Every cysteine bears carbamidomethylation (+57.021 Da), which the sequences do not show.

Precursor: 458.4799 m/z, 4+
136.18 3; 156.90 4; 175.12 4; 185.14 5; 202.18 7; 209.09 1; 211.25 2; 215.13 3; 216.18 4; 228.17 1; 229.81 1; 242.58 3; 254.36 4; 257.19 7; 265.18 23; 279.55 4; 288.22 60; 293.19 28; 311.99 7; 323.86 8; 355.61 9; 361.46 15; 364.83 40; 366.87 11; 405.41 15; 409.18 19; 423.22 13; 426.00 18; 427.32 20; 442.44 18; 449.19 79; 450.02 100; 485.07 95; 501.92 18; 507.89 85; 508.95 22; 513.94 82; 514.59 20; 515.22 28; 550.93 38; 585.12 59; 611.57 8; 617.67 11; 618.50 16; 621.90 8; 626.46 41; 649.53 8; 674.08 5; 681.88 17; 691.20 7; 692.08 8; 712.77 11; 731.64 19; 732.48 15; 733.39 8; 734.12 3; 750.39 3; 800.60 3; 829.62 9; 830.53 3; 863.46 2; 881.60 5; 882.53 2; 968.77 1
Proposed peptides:
1. YEELQSLAGKHGDDLR [99%]
Formula: C78H123N23O28; Theoretical neutral mass: 1829.8908 Da; Precursor mass error: -0.2 ppm; Matched intensity: 39%; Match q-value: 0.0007; Neutral mass: 1829.890 Da
Identified fragments: y9²⁺ (485.07), y14³⁺ (513.94), y8²⁺ (449.19), y2 (288.22), y11²⁺ (585.12), b2 (293.19), a2 (265.18), y10³⁺ (361.46), y9³⁺ (323.86), y3²⁺ (202.18), y1 (175.12), b6 (750.39), b7 (863.46)

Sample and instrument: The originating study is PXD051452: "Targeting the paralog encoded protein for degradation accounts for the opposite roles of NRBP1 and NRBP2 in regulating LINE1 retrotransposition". Organism of origin: Homo sapiens. Sample conditions: strain: MCF-7; material: cells; extract: immunoprecipitate, in-gel trypsin digest. Proteins were cut into peptides with trypsin. Fragment m/z values are accurate only to about 0.5.